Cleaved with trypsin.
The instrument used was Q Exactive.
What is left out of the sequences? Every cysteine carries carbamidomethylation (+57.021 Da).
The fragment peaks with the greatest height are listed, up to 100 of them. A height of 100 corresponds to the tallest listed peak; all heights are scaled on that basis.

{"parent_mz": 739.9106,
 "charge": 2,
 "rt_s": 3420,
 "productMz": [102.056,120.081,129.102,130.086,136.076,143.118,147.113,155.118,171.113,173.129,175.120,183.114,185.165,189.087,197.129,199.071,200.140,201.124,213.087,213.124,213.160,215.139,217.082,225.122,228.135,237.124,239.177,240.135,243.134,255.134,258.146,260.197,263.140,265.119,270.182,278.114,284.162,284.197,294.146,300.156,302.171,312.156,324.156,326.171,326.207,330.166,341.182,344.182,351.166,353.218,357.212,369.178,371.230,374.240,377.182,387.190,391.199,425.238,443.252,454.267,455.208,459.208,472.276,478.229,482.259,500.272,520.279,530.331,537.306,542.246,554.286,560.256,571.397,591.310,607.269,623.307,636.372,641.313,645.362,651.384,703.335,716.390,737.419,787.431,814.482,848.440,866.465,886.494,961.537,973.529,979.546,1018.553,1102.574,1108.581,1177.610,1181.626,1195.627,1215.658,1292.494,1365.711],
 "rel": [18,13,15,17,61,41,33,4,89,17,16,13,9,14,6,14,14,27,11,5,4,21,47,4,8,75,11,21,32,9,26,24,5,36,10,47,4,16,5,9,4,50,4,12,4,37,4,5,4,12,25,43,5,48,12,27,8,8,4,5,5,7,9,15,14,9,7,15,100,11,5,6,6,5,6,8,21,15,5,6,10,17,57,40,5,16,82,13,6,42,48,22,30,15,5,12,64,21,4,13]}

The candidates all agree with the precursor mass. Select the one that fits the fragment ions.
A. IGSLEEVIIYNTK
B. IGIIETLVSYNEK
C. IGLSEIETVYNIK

The answer is C, IGLSEIETVYNIK. b and y ions matched to peaks: 8 for A, 5 for B and 14 for C.

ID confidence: almost certain
Peak labels: 147.113 = y1, 260.197 = y2, 374.240 = y3, 537.306 = y4, 636.372 = y5, 737.419 = y6, 866.465 = y7, 979.546 = y8, 1108.581 = y9, 1195.627 = y10, 171.113 = b2, 284.197 = b3, 371.230 = b4, 500.272 = b5, 129.102 = y1-H2O, 130.086 = y1-NH3, 357.212 = y3-NH3, 520.279 = y4-NH3, 961.537 = y8-H2O, 1177.610 = y10-H2O, 353.218 = b4-H2O, 482.259 = b5-H2O, 143.118 = a2, 472.276 = a5, 173.129 = internal LS-CO, 183.114 = internal LS-H2O, 189.087 = internal SE-CO, 199.071 = internal SE-H2O, 200.140 = internal NI-CO, 201.124 = internal LS, 215.139 = internal EI-CO, 217.082 = internal SE, 225.122 = internal EI-H2O, 228.135 = internal NI, 240.135 = internal GLS-H2O, 243.134 = internal EI, 258.146 = internal GLS, 263.140 = internal VY, 278.114 = internal YN, 312.156 = internal LSE-H2O, 326.171 = internal IET-H2O, 330.166 = internal LSE, 344.182 = internal IET, 377.182 = internal VYN, 387.190 = internal GLSE, 391.199 = internal YNI, 443.252 = internal LSEI, 459.208 = internal SEIE, 478.229 = internal TVYN, 102.056 = Imm-E, 136.076 = Imm-Y